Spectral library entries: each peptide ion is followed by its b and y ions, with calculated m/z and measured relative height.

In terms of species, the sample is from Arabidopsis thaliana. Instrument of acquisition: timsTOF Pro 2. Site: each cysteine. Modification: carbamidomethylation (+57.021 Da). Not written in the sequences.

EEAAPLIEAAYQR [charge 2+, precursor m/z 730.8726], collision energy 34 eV
mz 330.130 intens 87 "b3" | mz 608.315 intens 41 "y5" |
mz 737.358 intens 100 "y6" | mz 963.526 intens 88 "y8" |
mz 1060.579 intens 89 "y9" | mz 1131.616 intens 95 "y10" |
mz 1202.653 intens 16 "y11"

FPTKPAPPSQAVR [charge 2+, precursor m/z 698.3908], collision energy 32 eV
mz 346.176 intens 69 "b3" | mz 474.271 intens 93 "b4" |
mz 642.361 intens 69 "b6" | mz 657.368 intens 52 "y6" |
mz 754.421 intens 79 "y7" | mz 825.458 intens 65 "y8" |
mz 922.510 intens 100 "y9" | mz 923.499 intens 80 "b9" |
mz 1050.605 intens 75 "y10" | mz 1051.557 intens 47 "b10" |
mz 1151.653 intens 22 "y11"

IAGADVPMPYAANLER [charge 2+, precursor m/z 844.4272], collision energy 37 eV
mz 428.214 intens 95 "b5" | mz 527.282 intens 62 "b6" |
mz 531.289 intens 80 "y4" | mz 673.363 intens 51 "y6" |
mz 755.376 intens 49 "b8" | mz 933.479 intens 100 "y8" |
mz 1064.519 intens 45 "y9" | mz 1161.572 intens 57 "y10" |
mz 1260.641 intens 62 "y11"

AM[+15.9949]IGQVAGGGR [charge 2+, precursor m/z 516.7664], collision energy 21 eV
mz 417.220 intens 100 "y5" | mz 516.289 intens 48 "y6" |
mz 616.312 intens 41 "b6" | mz 644.347 intens 45 "y7" |
mz 701.369 intens 62 "y8" | mz 801.392 intens 35 "b9" |
mz 814.453 intens 57 "y9"